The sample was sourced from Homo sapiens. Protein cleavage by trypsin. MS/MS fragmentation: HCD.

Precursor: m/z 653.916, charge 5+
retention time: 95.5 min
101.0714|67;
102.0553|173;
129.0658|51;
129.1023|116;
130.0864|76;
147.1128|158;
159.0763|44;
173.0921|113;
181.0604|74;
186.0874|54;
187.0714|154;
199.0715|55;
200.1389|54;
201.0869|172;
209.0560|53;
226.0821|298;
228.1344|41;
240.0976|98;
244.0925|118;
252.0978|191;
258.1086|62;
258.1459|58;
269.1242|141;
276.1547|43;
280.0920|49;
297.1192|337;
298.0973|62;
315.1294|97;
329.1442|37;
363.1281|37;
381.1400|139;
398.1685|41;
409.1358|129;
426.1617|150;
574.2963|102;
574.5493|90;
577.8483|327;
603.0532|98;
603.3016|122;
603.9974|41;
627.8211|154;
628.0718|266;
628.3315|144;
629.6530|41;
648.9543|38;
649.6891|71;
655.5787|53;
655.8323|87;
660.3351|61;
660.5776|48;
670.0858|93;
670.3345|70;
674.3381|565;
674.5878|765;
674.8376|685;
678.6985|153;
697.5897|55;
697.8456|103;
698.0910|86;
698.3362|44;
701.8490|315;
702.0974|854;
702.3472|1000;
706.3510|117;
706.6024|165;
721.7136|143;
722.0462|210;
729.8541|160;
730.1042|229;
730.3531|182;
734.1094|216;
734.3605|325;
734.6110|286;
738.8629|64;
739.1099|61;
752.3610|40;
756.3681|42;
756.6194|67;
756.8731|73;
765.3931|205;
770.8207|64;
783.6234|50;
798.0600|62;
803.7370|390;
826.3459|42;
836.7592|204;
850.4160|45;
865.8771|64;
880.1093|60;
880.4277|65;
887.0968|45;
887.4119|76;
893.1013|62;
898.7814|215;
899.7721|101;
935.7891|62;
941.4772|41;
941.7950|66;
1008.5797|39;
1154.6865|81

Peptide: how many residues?
A total of 29 residues.

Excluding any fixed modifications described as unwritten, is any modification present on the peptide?
Nope.

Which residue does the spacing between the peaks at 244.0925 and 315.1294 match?
It works out to 71.0369, which fits alanine (A) (residue mass 71.0371).

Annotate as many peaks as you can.
147.1128 -> y1 +K | 276.1547 -> y2 +E | 1154.6865 -> y10 | 577.8483 -> y10++ | 603.9974 -> y16+++ | 649.6891 -> y17+++ +H | 678.6985 -> y18+++ +S | 721.7136 -> y19+++ +E | 765.3931 -> y20+++ +M | 803.7370 -> y21+++ +D | 836.7592 -> y22+++ +V | 898.7814 -> y24+++ +GE | 244.0925 -> b2 +EN | 315.1294 -> b3 +A | 129.1023 -> y1-H2O | 130.0864 -> y1-NH3 | 258.1459 -> y2-H2O | 226.0821 -> b2-H2O | 297.1192 -> b3-H2O | 426.1617 -> b4-H2O | 102.0553 -> a1 | 329.1442 -> int. AEQ | 101.0714 -> Imm-Q | 722.0462 -> y19+++ isotope

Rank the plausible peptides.
ENAEQGEVDMESHRNANAEPAVQRTLLEK, 99%